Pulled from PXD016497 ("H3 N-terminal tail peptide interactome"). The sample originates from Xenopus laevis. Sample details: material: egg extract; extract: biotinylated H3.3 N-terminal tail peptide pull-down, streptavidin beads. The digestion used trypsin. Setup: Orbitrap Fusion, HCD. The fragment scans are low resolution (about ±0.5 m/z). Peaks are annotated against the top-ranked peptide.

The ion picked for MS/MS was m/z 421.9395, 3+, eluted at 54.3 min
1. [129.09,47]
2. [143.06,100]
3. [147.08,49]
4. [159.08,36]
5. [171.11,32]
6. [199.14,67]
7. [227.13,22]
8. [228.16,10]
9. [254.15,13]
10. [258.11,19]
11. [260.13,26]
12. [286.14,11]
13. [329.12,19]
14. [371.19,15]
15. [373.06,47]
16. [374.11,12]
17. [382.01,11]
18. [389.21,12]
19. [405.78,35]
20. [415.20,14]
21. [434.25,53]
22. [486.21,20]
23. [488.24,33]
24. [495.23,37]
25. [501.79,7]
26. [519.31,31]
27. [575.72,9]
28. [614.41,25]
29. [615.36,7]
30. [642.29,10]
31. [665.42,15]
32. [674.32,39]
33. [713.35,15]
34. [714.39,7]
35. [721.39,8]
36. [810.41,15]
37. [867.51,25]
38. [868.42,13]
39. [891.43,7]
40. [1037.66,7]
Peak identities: [(147.08, "y(1)"), (373.06, "y(3)"), (486.21, "y(4)"), (614.41, "y(5)"), (713.35, "y(6)"), (810.41, "y(7)"), (405.78, "y(7)++"), (867.51, "y(8)"), (434.25, "y(8)++"), (1037.66, "y(10)"), (519.31, "y(10)++"), (575.72, "y(11)++"), (227.13, "b(2)"), (891.43, "b(9)"), (495.23, "b(10)++"), (129.09, "y(1)-H2O"), (258.11, "y(2)-H2O"), (199.14, "a(2)"), (374.11, "y(3) M+1"), (615.36, "y(5) M+1"), (714.39, "y(6) M+1"), (868.42, "y(8) M+1")]
Candidates, best first:
  LLGLGPVKLPEK (prob. 99%)
PTMs: none; Calculated monoisotopic mass: 1262.7962 Da; Share of listed intensity explained: 58%; Backbone bonds with an ion: 10 of 11; Measured neutral mass: 1262.797 Da; Order not shown by the fragments: G3-L4